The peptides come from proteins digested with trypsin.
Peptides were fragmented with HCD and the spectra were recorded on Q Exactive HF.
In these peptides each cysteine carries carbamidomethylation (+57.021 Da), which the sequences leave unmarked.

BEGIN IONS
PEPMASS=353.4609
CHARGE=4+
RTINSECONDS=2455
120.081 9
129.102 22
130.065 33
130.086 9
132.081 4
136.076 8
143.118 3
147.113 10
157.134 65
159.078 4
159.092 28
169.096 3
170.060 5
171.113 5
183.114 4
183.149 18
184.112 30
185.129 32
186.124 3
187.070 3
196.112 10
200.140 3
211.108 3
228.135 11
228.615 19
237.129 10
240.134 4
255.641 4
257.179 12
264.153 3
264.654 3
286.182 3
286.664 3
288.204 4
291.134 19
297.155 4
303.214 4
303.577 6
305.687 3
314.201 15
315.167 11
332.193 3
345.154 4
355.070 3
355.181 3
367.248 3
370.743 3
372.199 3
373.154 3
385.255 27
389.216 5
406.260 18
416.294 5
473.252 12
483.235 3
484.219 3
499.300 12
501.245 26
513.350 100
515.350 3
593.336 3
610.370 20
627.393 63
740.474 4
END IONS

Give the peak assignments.
m/z 147.113: y1 +K
m/z 303.214: y2 +R
m/z 416.294: y3 +L
m/z 513.350: y4 +P
m/z 257.179: y4++
m/z 627.393: y5 +N
m/z 314.201: y5++
m/z 740.474: y6 +L
m/z 370.743: y6++
m/z 406.260: y7++ +A
m/z 186.124: b2 +KG
m/z 315.167: b3 +E
m/z 501.245: b4 +W
m/z 129.102: y1-H2O
m/z 130.086: y1-NH3
m/z 286.182: y2-NH3
m/z 200.140: y3-NH3++
m/z 610.370: y5-NH3
m/z 305.687: y5-NH3++
m/z 169.096: b2-NH3
m/z 297.155: b3-H2O
m/z 483.235: b4-H2O
m/z 484.219: b4-NH3
m/z 473.252: a4
m/z 143.118: internal VA-CO
m/z 157.134: internal AL-CO
m/z 159.078: internal GE-CO
m/z 171.113: internal VA
m/z 185.129: internal AL
m/z 187.070: internal GE
m/z 228.135: internal LN
m/z 373.154: internal GEW
m/z 159.092: imm W

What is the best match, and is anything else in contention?
KGEWVALNPLRK
Assignment confidence: 99%